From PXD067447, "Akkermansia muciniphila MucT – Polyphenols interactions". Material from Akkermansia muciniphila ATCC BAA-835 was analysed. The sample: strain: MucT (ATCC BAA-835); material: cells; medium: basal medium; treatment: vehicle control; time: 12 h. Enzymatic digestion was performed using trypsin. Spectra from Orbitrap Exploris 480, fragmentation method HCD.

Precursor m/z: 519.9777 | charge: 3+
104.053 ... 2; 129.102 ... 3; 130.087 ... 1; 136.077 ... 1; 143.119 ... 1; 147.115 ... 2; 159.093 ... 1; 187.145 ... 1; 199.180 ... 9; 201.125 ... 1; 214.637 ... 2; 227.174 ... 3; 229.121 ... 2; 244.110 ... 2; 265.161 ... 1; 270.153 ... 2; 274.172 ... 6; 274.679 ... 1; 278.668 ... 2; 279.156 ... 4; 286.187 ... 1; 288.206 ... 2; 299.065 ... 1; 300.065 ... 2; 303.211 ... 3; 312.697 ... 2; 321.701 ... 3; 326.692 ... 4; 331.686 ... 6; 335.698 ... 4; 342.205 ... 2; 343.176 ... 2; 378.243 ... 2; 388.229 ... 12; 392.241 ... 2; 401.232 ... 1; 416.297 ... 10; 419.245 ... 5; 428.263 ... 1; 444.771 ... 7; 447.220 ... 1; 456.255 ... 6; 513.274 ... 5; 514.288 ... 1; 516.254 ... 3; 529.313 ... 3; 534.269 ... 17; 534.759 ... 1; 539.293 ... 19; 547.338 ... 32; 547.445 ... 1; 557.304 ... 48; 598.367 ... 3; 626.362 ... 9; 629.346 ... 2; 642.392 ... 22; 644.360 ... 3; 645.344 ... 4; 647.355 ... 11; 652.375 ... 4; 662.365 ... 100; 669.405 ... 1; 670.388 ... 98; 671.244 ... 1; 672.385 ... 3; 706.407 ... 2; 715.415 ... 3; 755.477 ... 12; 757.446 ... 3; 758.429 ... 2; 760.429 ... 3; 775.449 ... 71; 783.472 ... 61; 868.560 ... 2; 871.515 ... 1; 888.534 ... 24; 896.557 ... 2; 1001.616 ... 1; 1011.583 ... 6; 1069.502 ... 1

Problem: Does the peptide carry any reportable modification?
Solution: Modifications to report: none.

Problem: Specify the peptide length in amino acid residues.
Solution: Length: 13 residues.

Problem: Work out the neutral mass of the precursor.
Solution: M = (m/z − 1.00728) × 3 = 1556.911 Da.

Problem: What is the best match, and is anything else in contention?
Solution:
* ARDITILIDMIRK: high, 99%

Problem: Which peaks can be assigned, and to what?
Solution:
M immonium 104.053
y1-H2O 129.102
y1-NH3 130.087
y1 147.115
int. IL-CO 199.180
int. IL 227.174
b5-H2O++ 270.153
y4++ 274.172
b5++ 279.156
y2-NH3 286.187
y2 303.211
b6-H2O++ 326.692
y5++ 331.686
b6++ 335.698
b3 343.176
y6++ 388.229
b7++ 392.241
int. MIR 401.232
y3 416.297
a4 428.263
y7++ 444.771
b4 456.255
a5 529.313
b5-H2O 539.293
y4 547.338
b5 557.304
a6 642.392
y5-H2O 644.360
y5-NH3 645.344
b6-H2O 652.375
y5 662.365
b6 670.388
b12++ 706.407
a7 755.477
y6-H2O 757.446
y6-NH3 758.429
y6 775.449
b7 783.472
a8 868.560
y7-NH3 871.515
y7 888.534
b8 896.557
y8 1001.616
b9 1011.583

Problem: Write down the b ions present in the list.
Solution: b3, b4, b5, b6, b7, b8, b9 and b12.

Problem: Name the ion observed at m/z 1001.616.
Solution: Peak at m/z 1001.616, assigned y8: the last 8 residues (ILIDMIRK), charge 1+.

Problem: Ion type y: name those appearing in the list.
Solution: y1, y2, y3, y4, y5, y6, y7 and y8.

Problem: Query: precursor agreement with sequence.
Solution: The theoretical m/z is 519.9764, which gives an error of +2.6 ppm.